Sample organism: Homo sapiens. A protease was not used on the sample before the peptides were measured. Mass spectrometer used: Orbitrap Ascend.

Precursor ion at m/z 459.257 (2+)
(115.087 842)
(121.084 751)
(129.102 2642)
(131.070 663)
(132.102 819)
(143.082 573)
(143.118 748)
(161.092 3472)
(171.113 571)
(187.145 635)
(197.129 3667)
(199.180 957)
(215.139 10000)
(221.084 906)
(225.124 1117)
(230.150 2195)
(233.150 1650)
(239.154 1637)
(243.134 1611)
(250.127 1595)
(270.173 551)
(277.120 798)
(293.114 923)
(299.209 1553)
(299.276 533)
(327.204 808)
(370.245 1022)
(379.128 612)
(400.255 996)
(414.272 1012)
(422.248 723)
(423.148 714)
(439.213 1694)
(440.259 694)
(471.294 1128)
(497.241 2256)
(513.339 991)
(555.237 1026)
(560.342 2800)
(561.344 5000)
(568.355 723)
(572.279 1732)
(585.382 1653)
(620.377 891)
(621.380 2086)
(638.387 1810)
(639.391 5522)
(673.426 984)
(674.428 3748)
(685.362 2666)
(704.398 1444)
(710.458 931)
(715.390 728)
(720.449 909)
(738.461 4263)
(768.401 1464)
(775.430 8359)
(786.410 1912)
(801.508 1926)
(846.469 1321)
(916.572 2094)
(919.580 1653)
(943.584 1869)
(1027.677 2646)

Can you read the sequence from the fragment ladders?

The precursor's neutral mass is 916.499 Da, given m/z 459.257 and charge 2+.

Starting from water plus a proton (19.018), the y series reads from the C-terminus:
y1 132.102: +113.084 = L/I
y2 233.150: +101.048 = T
y? 704.398: +471.248 = an unresolved gap
y? 775.430: +71.032 = A
y? 846.469: +71.039 = A
Spacing between the final y ion and MH+: 71.04 = A

The b series is read from the N-terminus and starts from a proton (1.007):
b2 143.082: +142.075 = a mass that would fit A + A
b? 572.279: +429.197 = an unresolved gap
b? 685.362: +113.083 = L/I
b? 786.410: +101.048 = T
Spacing between the final b ion and MH+ minus water: 113.09 = L/I

Between the cleavages of b 572.279 and y 704.398, by the precursor mass: 358.16 = an unresolved gap

So far the sequence reads AAA<358.16>LTL, with masses in place of the unread parts. Any L could be I.

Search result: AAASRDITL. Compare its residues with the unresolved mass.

Gap 358.16 -> SRD (358.160)
Total: 916.498 Da calculated, 916.499 Da from the precursor.

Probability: 99%
Fragment assignments:
ion	m/z
y2-H2O	215.139
y7	775.430
b7	685.362
b8	786.410
b6	572.279
y2	233.150
b8-H2O	768.401
y6	704.398
y8	846.469
a2	115.087
y1	132.102
b2	143.082